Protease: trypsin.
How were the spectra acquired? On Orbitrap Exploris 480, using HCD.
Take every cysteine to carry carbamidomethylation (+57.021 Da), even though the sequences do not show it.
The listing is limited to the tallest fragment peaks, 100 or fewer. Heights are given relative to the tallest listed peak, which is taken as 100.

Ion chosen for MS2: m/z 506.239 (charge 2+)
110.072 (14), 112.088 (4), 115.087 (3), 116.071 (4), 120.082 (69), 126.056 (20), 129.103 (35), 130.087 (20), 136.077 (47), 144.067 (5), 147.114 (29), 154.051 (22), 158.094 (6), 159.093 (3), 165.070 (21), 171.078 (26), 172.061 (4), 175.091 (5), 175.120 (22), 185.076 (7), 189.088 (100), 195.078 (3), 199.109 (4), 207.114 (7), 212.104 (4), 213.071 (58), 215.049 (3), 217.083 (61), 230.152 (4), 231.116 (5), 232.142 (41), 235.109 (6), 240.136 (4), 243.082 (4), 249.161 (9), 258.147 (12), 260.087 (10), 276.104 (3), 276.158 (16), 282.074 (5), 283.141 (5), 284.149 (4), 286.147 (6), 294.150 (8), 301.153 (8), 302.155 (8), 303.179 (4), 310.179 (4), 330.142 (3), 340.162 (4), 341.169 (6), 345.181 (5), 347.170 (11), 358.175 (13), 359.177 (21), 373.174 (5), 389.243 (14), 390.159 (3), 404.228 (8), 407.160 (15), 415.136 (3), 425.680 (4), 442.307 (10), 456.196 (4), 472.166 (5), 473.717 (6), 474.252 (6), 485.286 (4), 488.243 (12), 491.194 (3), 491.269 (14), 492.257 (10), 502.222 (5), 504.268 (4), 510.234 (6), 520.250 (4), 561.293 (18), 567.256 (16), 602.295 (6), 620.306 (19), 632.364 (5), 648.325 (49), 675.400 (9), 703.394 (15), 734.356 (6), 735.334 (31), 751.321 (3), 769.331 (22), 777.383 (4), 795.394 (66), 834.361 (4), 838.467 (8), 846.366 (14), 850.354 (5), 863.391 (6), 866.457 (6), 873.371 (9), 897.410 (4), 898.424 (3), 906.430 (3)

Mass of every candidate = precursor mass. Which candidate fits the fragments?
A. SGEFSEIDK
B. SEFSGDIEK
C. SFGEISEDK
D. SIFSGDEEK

Chosen: B (SEFSGDIEK).

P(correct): 0.99
Peak annotations: 189.088 (a2) | 120.082 (imm. F) | 795.394 (y7) | 217.083 (b2) | 648.325 (y6) | 129.103 (y1-18) | 147.114 (y1) | 130.087 (y1-17) | 561.293 (y5) | 276.158 (y2) | 407.160 (int(FSGD)) | 389.243 (y3) | 258.147 (y2-18) | 260.087 (int(SGD)) | 373.174 (int(SGDI)) | 504.268 (y4) | 777.383 (y7-18) | 906.430 (y8-18)